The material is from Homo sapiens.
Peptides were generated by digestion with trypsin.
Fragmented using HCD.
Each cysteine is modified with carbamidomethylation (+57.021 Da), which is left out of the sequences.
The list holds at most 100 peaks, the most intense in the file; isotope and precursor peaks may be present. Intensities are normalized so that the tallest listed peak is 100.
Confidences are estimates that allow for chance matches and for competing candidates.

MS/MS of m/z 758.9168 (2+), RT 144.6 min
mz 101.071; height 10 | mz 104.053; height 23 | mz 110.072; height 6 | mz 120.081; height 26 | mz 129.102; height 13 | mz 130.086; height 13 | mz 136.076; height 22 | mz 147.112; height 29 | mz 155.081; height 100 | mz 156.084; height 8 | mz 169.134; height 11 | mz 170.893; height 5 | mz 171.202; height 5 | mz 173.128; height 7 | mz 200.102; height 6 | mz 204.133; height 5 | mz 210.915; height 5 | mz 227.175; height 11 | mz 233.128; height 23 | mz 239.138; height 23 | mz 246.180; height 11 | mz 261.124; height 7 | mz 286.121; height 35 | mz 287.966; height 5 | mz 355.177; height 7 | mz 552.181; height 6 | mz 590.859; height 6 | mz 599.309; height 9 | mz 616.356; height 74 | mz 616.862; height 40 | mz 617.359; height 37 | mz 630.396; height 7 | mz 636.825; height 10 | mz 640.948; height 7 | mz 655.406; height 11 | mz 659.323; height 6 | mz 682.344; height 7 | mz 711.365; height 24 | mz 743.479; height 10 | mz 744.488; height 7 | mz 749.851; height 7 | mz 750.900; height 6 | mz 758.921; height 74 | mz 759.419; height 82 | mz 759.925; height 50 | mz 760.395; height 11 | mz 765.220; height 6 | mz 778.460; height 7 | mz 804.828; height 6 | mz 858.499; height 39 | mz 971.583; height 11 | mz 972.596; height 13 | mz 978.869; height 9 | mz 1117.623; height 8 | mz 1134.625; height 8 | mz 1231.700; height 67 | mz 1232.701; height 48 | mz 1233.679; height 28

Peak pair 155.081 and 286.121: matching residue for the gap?
The spacing comes out at 131.040. That corresponds to methionine (M), residue mass 131.040.

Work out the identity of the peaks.
* 104.053 = immonium M
* 129.102 = y1-H2O+
* 130.086 = y1-NH3+
* 136.076 = immonium Y
* 147.112 = y1+
* 155.081 = b2+
* 156.084 = b2+ isotope
* 233.128 = internal-PY-CO
* 246.180 = y2+
* 261.124 = internal-PY
* 286.121 = b3+
* 616.356 = y10++
* 616.862 = y10++ isotope
* 617.359 = y10++ 2nd isotope
* 630.396 = y5+
* 659.323 = b6+
* 743.479 = y6+
* 744.488 = y6+ isotope
* 858.499 = y7+
* 971.583 = y8+
* 1117.623 = y9-NH3+
* 1231.700 = y10+
* 1232.701 = y10+ isotope

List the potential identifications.
- PGMPYLDIVREVK (high)

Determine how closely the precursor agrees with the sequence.
Theoretical m/z 758.9132; mass error +4.7 ppm.